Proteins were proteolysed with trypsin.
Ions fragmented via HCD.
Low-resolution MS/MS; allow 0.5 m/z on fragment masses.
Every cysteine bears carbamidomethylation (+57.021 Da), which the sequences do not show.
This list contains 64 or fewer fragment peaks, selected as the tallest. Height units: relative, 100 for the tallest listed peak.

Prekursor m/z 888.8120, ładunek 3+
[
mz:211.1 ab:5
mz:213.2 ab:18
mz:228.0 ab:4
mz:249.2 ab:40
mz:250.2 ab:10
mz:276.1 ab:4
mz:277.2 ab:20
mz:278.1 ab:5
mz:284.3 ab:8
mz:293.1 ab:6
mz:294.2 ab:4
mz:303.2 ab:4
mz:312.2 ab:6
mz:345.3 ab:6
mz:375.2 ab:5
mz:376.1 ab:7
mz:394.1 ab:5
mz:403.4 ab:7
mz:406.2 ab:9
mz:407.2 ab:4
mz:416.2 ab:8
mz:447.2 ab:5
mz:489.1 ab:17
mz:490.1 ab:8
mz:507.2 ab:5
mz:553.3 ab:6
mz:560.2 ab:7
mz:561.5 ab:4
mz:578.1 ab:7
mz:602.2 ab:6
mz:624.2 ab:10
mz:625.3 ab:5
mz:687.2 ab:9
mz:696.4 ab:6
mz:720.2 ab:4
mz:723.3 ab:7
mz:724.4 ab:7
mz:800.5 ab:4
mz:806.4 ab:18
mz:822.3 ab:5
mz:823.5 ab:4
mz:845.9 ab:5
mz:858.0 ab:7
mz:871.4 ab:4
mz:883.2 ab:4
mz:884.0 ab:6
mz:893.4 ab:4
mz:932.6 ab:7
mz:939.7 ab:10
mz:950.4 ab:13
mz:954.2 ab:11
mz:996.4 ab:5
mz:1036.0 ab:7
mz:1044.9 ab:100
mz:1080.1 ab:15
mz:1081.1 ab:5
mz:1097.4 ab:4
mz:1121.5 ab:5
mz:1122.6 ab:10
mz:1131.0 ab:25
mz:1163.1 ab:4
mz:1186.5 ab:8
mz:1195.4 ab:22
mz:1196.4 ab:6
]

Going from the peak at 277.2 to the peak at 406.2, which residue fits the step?
Spacing 129.0 -> glutamate (E), residue mass 129.0.

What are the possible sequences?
{"LYETAPLYDILHNGELVVAHAGIR": "99%"}

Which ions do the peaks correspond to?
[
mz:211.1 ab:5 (none)
mz:213.2 ab:18 (none)
mz:228.0 ab:4 (none)
mz:249.2 ab:40 (a2)
mz:250.2 ab:10 (none)
mz:276.1 ab:4 (none)
mz:277.2 ab:20 (b2)
mz:278.1 ab:5 (none)
mz:284.3 ab:8 (none)
mz:293.1 ab:6 (none)
mz:294.2 ab:4 (none)
mz:303.2 ab:4 (none)
mz:312.2 ab:6 (none)
mz:345.3 ab:6 (y3)
mz:375.2 ab:5 (none)
mz:376.1 ab:7 (none)
mz:394.1 ab:5 (none)
mz:403.4 ab:7 (none)
mz:406.2 ab:9 (b3)
mz:407.2 ab:4 (none)
mz:416.2 ab:8 (y4)
mz:447.2 ab:5 (none)
mz:489.1 ab:17 (b4-H2O)
mz:490.1 ab:8 (none)
mz:507.2 ab:5 (b4)
mz:553.3 ab:6 (y5)
mz:560.2 ab:7 (b5-H2O)
mz:561.5 ab:4 (none)
mz:578.1 ab:7 (none)
mz:602.2 ab:6 (none)
mz:624.2 ab:10 (y6)
mz:625.3 ab:5 (y6 iso1)
mz:687.2 ab:9 (y13^2+)
mz:696.4 ab:6 (none)
mz:720.2 ab:4 (none)
mz:723.3 ab:7 (y7)
mz:724.4 ab:7 (none)
mz:800.5 ab:4 (none)
mz:806.4 ab:18 (none)
mz:822.3 ab:5 (none)
mz:823.5 ab:4 (none)
mz:845.9 ab:5 (none)
mz:858.0 ab:7 (none)
mz:871.4 ab:4 (none)
mz:883.2 ab:4 (none)
mz:884.0 ab:6 (none)
mz:893.4 ab:4 (none)
mz:932.6 ab:7 (none)
mz:939.7 ab:10 (none)
mz:950.4 ab:13 (none)
mz:954.2 ab:11 (none)
mz:996.4 ab:5 (none)
mz:1036.0 ab:7 (none)
mz:1044.9 ab:100 (none)
mz:1080.1 ab:15 (none)
mz:1081.1 ab:5 (none)
mz:1097.4 ab:4 (none)
mz:1121.5 ab:5 (none)
mz:1122.6 ab:10 (none)
mz:1131.0 ab:25 (none)
mz:1163.1 ab:4 (none)
mz:1186.5 ab:8 (none)
mz:1195.4 ab:22 (none)
mz:1196.4 ab:6 (none)
]

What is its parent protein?
Bis(5'-nucleosyl)-tetraphosphatase PrpE [asymmetrical] (prpE, O31614), residues 120 to 143.

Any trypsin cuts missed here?
No site was missed.